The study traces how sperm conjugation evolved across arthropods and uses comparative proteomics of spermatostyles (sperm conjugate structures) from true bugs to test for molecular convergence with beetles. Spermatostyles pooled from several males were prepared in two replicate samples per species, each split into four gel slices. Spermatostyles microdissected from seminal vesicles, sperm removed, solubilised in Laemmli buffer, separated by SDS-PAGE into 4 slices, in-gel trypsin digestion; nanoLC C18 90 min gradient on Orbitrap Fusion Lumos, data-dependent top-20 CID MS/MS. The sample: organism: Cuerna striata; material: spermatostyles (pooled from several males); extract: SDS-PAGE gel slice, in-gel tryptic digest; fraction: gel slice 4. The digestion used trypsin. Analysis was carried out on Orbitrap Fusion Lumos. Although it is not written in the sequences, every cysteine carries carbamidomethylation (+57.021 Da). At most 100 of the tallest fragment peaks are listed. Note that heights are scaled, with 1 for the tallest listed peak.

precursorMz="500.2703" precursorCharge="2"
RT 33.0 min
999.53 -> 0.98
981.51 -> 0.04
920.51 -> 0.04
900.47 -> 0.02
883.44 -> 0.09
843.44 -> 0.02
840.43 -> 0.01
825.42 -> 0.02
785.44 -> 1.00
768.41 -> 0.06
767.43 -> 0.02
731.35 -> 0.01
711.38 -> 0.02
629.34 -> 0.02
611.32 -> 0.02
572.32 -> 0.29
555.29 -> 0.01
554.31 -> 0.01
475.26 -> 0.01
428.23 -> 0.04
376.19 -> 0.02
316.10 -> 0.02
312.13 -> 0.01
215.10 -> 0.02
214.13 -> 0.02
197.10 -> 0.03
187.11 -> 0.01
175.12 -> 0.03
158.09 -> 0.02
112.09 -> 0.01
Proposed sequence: VDGRPVSGGR
Reliability: 99%
Not ruled out: none found
Modified residues: none; Error: +0.3 ppm; Bonds covered: 7 of 9; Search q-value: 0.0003; Neutral mass: 998.526 Da
Peak assignments: 112.09 is immonium R-NH3, 158.09 is y1-NH3, 175.12 is y1, 187.11 is a2, 214.13 is y2-H2O, 215.10 is b2, 376.19 is y4, 428.23 is b4, 475.26 is y5, 554.31 is y6-H2O, 555.29 is y6-NH3, 572.32 is y6, 711.38 is b7, 767.43 is y8-H2O, 785.44 is y8, 825.42 is b9, 883.44 is y9-NH3, 900.47 is y9, 999.53 is parent